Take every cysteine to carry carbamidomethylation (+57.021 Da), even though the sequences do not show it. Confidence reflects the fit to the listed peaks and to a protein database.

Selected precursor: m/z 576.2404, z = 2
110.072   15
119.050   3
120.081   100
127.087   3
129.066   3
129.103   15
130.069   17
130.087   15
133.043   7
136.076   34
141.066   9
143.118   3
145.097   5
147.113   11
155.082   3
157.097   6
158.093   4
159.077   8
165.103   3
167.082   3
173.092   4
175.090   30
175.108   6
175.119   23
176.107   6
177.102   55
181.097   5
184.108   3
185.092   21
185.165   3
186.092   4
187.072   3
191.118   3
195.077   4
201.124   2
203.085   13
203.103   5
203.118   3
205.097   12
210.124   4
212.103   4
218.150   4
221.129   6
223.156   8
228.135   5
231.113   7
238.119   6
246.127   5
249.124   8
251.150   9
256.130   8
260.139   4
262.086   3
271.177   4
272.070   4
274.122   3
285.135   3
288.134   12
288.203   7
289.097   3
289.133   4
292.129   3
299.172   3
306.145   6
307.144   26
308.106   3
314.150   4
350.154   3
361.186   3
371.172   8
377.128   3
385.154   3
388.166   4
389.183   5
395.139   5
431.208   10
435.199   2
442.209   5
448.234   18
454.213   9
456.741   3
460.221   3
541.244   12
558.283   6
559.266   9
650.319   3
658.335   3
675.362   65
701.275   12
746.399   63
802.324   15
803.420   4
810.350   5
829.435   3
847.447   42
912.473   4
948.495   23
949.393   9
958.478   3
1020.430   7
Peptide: MAFTCSFCK (confidence 0.99)
Molecular formula: C49H74N12O14S3
Calculated monoisotopic mass: 1150.4610 Da
Error: +4.6 ppm
Share of listed intensity explained: 29%
Bond coverage: 8 of 8
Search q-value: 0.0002
Residues whose order the peaks leave open: none
Explained peaks: y1 +K 147.113 | y2 +C 307.144 | y3 +F 454.213 | y4 +S 541.244 | y5 +C 701.275 | y6 +T 802.324 | y7 +F 949.393 | y8 +A 1020.430 | b2 +MA 203.085 | b3 +F 350.154 | y1-H2O 129.103 | y1-NH3 130.087 | y2-H2O 289.133 | a2 175.090 | int CSF-H2O 377.128 | int CSF 395.139 | imm(F) 120.081 | imm(C(cam)) 133.043
Likely also present: GFTTAVQCLR, charge 2, m/z 576.80; its peaks: y1 175.119 | b2 205.097 | y2 288.203 | b3 306.145 | y3 448.234 | y5 675.362 | y6 746.399 | y7 847.447 | y8 948.495

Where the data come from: Sample: Mus musculus. Recorded for this sample: strain: C57BL/6J; material: isolated lung alveolar type 2 cells; genotype: Sftpc I73T knock-in (I73T/CreERT). Digestion of the proteins employed trypsin. Mass spectrometer Q Exactive HF, fragmentation HCD.